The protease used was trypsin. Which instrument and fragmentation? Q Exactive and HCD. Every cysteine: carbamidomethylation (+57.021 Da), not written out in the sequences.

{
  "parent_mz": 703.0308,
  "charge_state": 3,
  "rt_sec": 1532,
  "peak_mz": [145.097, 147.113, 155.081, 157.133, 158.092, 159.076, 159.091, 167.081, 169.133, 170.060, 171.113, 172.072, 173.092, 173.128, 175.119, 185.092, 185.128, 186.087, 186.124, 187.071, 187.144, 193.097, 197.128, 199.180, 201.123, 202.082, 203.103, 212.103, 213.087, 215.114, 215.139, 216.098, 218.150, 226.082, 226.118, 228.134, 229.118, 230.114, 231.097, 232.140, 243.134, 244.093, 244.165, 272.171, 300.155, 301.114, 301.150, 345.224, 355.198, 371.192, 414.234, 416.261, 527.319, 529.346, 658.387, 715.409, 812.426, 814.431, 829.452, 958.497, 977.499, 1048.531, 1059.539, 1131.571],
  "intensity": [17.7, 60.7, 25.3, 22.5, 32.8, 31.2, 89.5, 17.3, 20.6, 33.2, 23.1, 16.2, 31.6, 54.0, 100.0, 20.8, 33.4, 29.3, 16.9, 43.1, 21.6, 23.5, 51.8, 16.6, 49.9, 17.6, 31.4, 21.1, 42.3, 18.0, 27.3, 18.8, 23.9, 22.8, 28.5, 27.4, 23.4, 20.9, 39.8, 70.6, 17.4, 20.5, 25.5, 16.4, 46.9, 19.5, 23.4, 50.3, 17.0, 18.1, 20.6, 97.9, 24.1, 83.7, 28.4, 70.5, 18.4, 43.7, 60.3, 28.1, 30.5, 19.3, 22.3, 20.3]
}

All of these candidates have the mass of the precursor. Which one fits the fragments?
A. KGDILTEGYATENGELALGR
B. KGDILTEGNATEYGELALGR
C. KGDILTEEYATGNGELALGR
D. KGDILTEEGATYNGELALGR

Option A: KGDILTEGYATENGELALGR.

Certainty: 0.99
Labelled peaks:
- 145.097: int. AT-CO
- 155.081: int. AT-H2O
- 157.133: int. LA-CO
- 158.092: y(1)-NH3
- 159.076: int. EG-CO
- 171.113: int. LG
- 172.072: int. NG
- 173.092: int. AT
- 175.119: y(1)
- 185.128: int. LA
- 186.124: b(2)
- 187.071: int. EG
- 187.144: int. LT-CO
- 197.128: int. LT-H2O
- 201.123: int. DI-CO
- 203.103: int. TE-CO
- 213.087: int. TE-H2O
- 215.114: y(2)-NH3
- 215.139: int. LT
- 216.098: int. EN-CO
- 226.082: int. EN-H2O
- 229.118: int. DI
- 231.097: int. TE
- 232.140: y(2)
- 243.134: int. EL
- 244.093: int. EN
- 300.155: int. GEL
- 301.114: int. ENG
- 301.150: b(3)
- 345.224: y(3)
- 371.192: int. GELA
- 414.234: b(4)
- 416.261: y(4)
- 527.319: b(5)
- 529.346: y(5)
- 658.387: y(6)
- 715.409: y(7)
- 812.426: y(8)-NH3
- 814.431: b(8)
- 829.452: y(8)
- 958.497: y(9)
- 977.499: b(9)
- 1048.531: b(10)
- 1059.539: y(10)
- 1131.571: b(11)-H2O